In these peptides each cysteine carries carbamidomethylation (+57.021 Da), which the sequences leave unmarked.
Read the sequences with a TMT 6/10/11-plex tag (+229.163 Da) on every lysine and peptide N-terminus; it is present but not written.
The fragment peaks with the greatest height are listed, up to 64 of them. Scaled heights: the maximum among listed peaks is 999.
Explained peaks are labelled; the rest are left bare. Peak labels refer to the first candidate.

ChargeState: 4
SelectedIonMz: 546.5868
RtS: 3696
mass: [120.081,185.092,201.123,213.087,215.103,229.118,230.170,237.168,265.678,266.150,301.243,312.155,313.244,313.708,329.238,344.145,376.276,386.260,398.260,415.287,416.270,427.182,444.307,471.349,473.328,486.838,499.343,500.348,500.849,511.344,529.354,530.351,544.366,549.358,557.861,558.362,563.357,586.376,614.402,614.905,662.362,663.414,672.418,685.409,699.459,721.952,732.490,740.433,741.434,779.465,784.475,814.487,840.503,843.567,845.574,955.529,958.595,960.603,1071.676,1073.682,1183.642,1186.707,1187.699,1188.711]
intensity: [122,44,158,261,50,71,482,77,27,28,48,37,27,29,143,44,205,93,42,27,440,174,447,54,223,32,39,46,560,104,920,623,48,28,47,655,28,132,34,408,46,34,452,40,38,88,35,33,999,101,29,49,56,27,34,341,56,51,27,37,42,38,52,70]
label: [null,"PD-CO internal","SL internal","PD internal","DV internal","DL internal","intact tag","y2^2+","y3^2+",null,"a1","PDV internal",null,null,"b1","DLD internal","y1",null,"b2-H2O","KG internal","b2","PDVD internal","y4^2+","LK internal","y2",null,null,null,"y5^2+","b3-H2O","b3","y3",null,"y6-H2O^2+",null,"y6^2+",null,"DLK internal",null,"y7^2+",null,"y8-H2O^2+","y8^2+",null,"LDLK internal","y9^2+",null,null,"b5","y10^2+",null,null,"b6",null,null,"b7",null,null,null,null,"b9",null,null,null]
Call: VSLPDVDLDLKGPK - 0.99
Chemical formula: C91[13C]12H174N19[15N]3O28 | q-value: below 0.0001 | Protein: AHNAK nucleoprotein (Ahnak, E9Q616) | Residues: 1066-1079 | Observed mass: 2182.318 Da | Order not shown by the fragments: none

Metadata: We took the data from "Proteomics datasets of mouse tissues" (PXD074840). The sample under study is from Mus musculus. Tissue-resolved proteome and N-glycoproteome atlas of adult male and female C57BL/6N mice across many tissues. Each tissue was analysed as a TMT 11-plex set of five males and five females plus a pooled reference. Conditions of this sample: strain: C57BL/6N; sex: male and female mixed in TMT set. Protease used: trypsin. The instrument was Orbitrap Exploris 240, and the fragmentation method was HCD.